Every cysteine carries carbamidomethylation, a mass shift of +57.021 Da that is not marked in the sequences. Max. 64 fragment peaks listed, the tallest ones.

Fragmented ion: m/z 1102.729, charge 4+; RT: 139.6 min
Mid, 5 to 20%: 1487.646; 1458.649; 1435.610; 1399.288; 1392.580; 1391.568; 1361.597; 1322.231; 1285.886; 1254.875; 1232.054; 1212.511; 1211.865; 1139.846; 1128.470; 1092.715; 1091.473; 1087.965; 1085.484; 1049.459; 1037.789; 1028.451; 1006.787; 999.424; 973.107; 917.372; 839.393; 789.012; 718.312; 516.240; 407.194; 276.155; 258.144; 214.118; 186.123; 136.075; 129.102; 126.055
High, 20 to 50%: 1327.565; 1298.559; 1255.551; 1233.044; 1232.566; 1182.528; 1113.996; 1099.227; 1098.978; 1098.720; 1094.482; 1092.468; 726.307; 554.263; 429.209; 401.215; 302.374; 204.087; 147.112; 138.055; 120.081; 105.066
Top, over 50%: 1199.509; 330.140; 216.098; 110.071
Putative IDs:
1. SQNVSMESEVYDTPENIVHGSGSQLFDHVAECLGDFMEK with a sodium ion in place of a proton (+21.982 Da) (unlocalised), fairly high, 90%
From protein: Hexokinase-1 (Hk1, P17710)
Position in protein: 158-196
Protein's organism: Mus musculus
Observed mass: 4406.887 Da
Peaks accounted for: 147.11: y1 +K, 276.16: y2 +E, 407.19: y3 +M, 554.26: y4 +F, 726.31: y6 +GD, 839.39: y7 +L, 999.42: y8 +C, 1128.47: y9 +E, 1199.51: y10 +A, 1298.56: y11 +V, 1435.61: y12 +H, 718.31: y12++, 1085.48: y19++, 1114.00: y20++ +G, 1182.53: y21++ +H, 1232.05: y22++ +V, 1458.65: y26++, 216.10: b2 +SQ, 330.14: b3 +N, 429.21: b4 +V, 516.24: b5 +S, 1091.47: b10, 129.10: y1-H2O, 258.14: y2-H2O, 401.22: a4, 186.12: int. NV-CO, 214.12: int. NV, 110.07: imm(H), 120.08: imm(F), 136.08: imm(Y), 1232.57: y22++ M+1

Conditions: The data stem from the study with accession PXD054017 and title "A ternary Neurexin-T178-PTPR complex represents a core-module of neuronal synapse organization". The study's record names Mus musculus and Rattus norvegicus. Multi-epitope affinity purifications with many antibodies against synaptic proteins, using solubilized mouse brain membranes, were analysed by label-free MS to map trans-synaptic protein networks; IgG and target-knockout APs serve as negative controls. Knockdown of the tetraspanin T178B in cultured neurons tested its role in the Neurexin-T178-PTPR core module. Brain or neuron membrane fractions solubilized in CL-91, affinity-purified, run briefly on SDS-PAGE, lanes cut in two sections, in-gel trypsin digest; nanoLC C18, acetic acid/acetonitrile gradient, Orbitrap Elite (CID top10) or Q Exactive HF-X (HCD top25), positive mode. Sample details: material: brain membrane fraction; treatment: none (input membranes); method: Q Exactive HF-X, HCD top25. Enzyme used for proteolysis: trypsin. Method used for fragmentation: HCD.